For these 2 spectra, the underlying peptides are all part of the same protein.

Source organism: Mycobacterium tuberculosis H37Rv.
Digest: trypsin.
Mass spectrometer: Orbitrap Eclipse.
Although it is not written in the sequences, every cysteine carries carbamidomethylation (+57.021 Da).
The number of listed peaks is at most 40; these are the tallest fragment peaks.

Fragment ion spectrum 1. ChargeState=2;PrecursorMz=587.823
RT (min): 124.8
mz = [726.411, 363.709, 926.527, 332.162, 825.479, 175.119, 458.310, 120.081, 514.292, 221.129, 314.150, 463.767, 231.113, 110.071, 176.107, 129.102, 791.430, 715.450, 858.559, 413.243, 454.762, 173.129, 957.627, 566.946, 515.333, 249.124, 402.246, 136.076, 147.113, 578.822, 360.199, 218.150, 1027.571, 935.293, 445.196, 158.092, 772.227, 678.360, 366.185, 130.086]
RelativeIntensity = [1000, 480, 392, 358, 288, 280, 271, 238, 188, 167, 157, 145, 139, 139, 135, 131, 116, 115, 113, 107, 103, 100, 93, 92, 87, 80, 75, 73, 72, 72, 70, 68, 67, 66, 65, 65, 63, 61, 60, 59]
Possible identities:
#1 FTTVHMALVR (near certain)
Fragment assignments:
* 110.07 = imm(H)
* 120.08 = imm(F)
* 158.09 = y_1-NH3
* 175.12 = y_1
* 221.13 = a_2
* 231.11 = b_2-H2O
* 249.12 = b_2
* 332.16 = b_3-H2O
* 363.71 = y_6²⁺
* 413.24 = y_7²⁺
* 454.76 = y_8-H2O²⁺
* 458.31 = y_4
* 463.77 = y_8²⁺
* 514.29 = y_9²⁺
* 578.82 = precursor-H2O²⁺
* 726.41 = y_6
* 825.48 = y_7
* 926.53 = y_8
* 1027.57 = y_9

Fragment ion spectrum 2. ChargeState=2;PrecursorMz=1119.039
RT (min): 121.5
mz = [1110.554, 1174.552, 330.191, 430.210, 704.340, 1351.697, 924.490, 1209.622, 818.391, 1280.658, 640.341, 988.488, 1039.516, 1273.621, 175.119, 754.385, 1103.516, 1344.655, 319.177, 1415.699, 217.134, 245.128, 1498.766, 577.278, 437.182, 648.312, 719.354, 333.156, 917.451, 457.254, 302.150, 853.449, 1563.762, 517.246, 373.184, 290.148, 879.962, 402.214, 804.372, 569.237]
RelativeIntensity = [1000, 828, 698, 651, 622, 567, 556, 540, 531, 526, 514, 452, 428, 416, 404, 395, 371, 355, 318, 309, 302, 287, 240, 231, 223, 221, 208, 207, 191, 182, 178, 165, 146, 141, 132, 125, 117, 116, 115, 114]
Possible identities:
#1 ASSPFGQFAAVADAVNPAVM(+15.99)DR (near certain)
Fragment assignments:
* 175.12 = y_1
* 290.15 = y_2
* 302.15 = PFG internal
* 333.16 = FGQ internal
* 373.18 = y_3-CH4SO
* 430.21 = PFGQ internal
* 437.18 = y_3
* 577.28 = PFGQF internal
* 640.34 = y_6-CH4SO
* 648.31 = PFGQFA internal
* 704.34 = y_6
* 754.39 = y_7-CH4SO
* 804.37 = b_8-H2O
* 853.45 = y_8-CH4SO
* 917.45 = y_8
* 924.49 = y_9-CH4SO
* 988.49 = y_9
* 1039.52 = y_10-CH4SO
* 1103.52 = y_10
* 1110.55 = y_11-CH4SO
* 1174.55 = y_11
* 1209.62 = y_12-CH4SO
* 1273.62 = y_12
* 1280.66 = y_13-CH4SO
* 1344.66 = y_13
* 1351.70 = y_14-CH4SO
* 1415.70 = y_14
* 1498.77 = y_15-CH4SO

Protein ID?
Uncharacterized oxidoreductase Rv1543 (Rv1543, P9WGS1).

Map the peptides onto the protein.
FTTVHMALVR (232-241), ASSPFGQFAAVADAVNPAVMDR (277-298).

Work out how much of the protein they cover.
The covered part amounts to 32 of 341 residues (9%).